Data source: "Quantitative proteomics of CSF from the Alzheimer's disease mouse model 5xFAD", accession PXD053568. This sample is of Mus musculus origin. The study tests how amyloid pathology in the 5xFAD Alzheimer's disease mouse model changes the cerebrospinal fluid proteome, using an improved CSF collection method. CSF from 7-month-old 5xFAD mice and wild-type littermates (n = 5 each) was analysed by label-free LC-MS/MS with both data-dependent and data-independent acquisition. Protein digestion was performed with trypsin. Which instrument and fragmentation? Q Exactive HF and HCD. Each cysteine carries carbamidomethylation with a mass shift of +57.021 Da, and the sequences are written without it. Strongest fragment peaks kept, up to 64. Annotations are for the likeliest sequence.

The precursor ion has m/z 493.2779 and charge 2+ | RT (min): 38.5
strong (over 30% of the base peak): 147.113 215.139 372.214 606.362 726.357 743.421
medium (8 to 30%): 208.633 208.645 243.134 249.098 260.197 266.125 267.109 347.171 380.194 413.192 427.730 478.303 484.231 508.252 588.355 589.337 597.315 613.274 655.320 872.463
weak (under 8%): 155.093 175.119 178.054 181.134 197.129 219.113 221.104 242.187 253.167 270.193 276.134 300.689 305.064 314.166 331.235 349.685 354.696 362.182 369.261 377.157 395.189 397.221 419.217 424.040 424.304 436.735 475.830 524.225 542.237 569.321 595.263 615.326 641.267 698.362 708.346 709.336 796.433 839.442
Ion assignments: y1+ at 147.113, a2+ at 215.139, int. FA at 219.113, y2-H2O+ at 242.187, b2+ at 243.134, int. EH-H2O at 249.098, y2+ at 260.197, int. HQ at 266.125, int. EH at 267.109, int. QF at 276.134, y3+ at 331.235, int. QFA at 347.171, b3-H2O+ at 362.182, y6++ at 372.214, b3+ at 380.194, int. HQF at 413.192, y7-H2O++ at 427.730, y7++ at 436.735, y4+ at 478.303, int. HQFA at 484.231, b4+ at 508.252, int. EHQF at 542.237, y5-NH3+ at 589.337, y5+ at 606.362, b5+ at 655.320, a6+ at 698.362, b6-H2O+ at 708.346, b6-NH3+ at 709.336, b6+ at 726.357, y6+ at 743.421, b7+ at 839.442, y7+ at 872.463
Rank 1: LEHQFALK 99%
PTMs: none; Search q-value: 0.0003; Protein: Lysosomal alpha-mannosidase (Man2b1, O09159); Protein positions: 918-925; Stretches of unproven order: none